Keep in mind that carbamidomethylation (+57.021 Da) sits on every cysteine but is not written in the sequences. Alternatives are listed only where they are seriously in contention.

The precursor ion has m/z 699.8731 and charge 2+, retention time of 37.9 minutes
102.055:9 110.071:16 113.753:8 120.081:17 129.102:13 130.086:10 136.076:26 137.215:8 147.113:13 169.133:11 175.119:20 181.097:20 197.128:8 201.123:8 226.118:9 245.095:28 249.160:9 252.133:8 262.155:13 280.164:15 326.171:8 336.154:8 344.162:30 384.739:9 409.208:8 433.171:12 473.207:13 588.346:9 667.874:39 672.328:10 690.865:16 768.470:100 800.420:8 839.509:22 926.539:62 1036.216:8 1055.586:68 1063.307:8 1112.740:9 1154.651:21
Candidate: M(+15.99)PVESAPAALAAVR
Match confidence: fairly confident
Runners-up: n/a
Formula: C60H103N17O19S | Precursor mass error: -1.5 ppm | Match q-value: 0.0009 | Protein's organism: Mycobacterium tuberculosis | Precursor neutral mass: 1397.732 Da | Residues the ladder does not order: M1-P2, P7-V13
Marked peaks: 768.470 y8, 1055.586 y11, 926.539 y10, 667.874 precursor-CH4SO++, 344.162 b3, 245.095 b2, 839.509 y9, 1154.651 y12, 181.097 b2-CH4SO, 175.119 y1, 690.865 precursor-H2O++, 280.164 b3-CH4SO, 473.207 b4, 169.133 internal PV-CO, 102.055 imm. E, 384.739 y8++, 326.171 internal PVE, 197.128 internal PV, 409.208 b4-CH4SO

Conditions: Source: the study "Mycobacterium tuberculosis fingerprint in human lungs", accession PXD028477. Species listed for the study: Homo sapiens and Mycobacterium tuberculosis H37Rv. Proteolysis was carried out with trypsin. Instrument of acquisition: Q Exactive HF-X.